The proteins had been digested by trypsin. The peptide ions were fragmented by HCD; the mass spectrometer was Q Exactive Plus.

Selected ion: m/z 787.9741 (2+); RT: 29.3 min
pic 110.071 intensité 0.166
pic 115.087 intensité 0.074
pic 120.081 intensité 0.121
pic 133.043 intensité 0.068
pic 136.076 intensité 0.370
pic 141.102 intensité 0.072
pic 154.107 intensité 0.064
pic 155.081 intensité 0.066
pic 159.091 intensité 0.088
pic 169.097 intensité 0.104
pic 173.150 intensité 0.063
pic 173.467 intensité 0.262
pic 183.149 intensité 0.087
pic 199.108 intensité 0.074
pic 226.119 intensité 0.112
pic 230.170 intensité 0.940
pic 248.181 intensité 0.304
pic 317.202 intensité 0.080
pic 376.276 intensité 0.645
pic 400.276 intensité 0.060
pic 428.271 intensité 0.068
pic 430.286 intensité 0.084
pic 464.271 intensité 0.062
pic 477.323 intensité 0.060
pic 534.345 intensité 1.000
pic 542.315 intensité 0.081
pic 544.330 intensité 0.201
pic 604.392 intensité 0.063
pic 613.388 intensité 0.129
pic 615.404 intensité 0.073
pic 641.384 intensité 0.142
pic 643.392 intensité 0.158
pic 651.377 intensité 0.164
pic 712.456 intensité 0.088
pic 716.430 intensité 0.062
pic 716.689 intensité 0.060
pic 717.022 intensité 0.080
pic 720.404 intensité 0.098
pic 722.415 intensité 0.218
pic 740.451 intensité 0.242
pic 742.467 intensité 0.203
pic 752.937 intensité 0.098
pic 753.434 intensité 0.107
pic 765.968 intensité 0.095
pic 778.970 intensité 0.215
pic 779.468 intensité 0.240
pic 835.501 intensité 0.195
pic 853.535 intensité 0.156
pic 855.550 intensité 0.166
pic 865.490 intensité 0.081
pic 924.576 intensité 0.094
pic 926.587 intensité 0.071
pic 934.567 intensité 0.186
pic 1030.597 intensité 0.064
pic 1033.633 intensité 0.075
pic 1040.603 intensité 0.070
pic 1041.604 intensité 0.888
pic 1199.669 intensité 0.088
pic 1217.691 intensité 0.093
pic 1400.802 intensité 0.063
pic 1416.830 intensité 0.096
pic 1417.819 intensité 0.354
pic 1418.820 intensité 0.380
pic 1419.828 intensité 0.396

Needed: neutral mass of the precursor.
1573.934 Da, i.e. (m/z − 1.00728) × 2.

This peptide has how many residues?
It contains 11 residues.

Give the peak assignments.
376.276 is y1 +K[TMT6plex], 477.323 is y2 +T, 534.345 is y3 +G, 720.404 is y5 +AN[Deamidated], 317.202 is b1 +[TMT6plex]-S, 430.286 is b2 +L, 544.330 is b3 +N, 643.392 is b4 +V, 742.467 is b5 +V, 855.550 is b6 +L, 926.587 is b7 +A, 1041.604 is b8 +N[Deamidated], 615.404 is a4, 778.970 is precursor-H2O^2, 779.468 is precursor-NH3^2, 230.170 is cleaved tag

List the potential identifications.
[TMT6plex]-SLNVVLAN[Deamidated]GTK[TMT6plex], very high, 99%

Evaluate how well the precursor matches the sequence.
By calculation the m/z is 787.9795, which means an error of -6.9 ppm.